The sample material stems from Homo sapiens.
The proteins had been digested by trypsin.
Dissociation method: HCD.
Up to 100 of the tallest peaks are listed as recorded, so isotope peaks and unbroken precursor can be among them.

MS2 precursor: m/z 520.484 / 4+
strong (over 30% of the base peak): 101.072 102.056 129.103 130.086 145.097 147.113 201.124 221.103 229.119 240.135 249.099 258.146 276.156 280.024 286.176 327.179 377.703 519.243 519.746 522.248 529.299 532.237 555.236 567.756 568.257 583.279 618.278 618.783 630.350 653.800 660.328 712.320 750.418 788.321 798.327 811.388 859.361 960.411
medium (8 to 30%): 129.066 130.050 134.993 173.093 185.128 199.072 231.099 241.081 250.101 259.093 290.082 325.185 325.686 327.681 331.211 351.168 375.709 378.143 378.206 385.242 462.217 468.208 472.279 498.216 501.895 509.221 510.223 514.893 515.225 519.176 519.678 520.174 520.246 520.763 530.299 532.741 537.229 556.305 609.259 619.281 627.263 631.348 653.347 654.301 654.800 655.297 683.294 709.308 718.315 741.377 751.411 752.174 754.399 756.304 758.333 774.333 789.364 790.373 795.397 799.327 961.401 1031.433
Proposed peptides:
* QKEEEEATASERNDADEK: 0.90
Cleavages seen: 8 of 17
Protein: G patch domain-containing protein 4 (GPATCH4, Q5T3I0)
Location: 211-228
Neutral mass: 2077.907 Da
Order not fixed by the main ion series: Q1-E5, S10-D14, A15-D16
Assignments:
* 101.072 = a1
* 102.056 = E immonium
* 129.103 = y1-H2O
* 130.086 = y1-NH3
* 147.113 = y1
* 240.135 = b2-NH3
* 258.146 = y2-H2O
* 276.156 = y2
* 462.217 = y4
* 498.216 = b4-NH3
* 515.225 = internal ERND
* 532.237 = y9 2+
* 532.741 = y9 2+ isotope
* 567.756 = y10 2+
* 568.257 = y10 2+ isotope
* 618.278 = y11 2+
* 618.783 = y11 2+ isotope
* 619.281 = y11 2+ 2nd isotope
* 627.263 = b5-NH3
* 653.800 = y12 2+
* 654.301 = y12 2+ isotope
* 654.800 = y12 2+ 2nd isotope
* 655.297 = y12 2+ 3rd isotope
* 709.308 = y13-H2O 2+
* 718.315 = y13 2+
* 756.304 = b6-NH3
* 774.333 = y14-NH3 2+